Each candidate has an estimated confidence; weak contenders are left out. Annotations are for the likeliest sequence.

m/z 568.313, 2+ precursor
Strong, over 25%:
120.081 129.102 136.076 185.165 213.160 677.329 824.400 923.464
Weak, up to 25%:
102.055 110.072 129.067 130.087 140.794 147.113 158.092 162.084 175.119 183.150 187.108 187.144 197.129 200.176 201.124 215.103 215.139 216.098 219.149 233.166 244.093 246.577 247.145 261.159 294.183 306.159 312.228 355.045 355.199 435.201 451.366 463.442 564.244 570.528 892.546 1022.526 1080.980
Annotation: y1 (175.119), y2 (306.159), y3 (435.201), y4 (564.244), y5 (677.329), y6 (824.400), y7 (923.464), y8 (1022.526), b2 (213.160), b3 (312.228), y1-NH3 (158.092), a2 (185.165), int VF-CO (219.149), int FI-CO (233.166), int VF (247.145), int FI (261.159), imm(E) (102.055), imm(F) (120.081)
Suggested sequence: IVVFIEEMR (0.99)
Molecular formula: C52H86N12O14S | Backbone bonds with an ion: 8 of 8 | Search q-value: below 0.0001

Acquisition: The sample material stems from Bacillus subtilis subsp. subtilis str. 168. Experimental condition: strain: 168. The proteins were cleaved with trypsin. Data acquired on Q Exactive.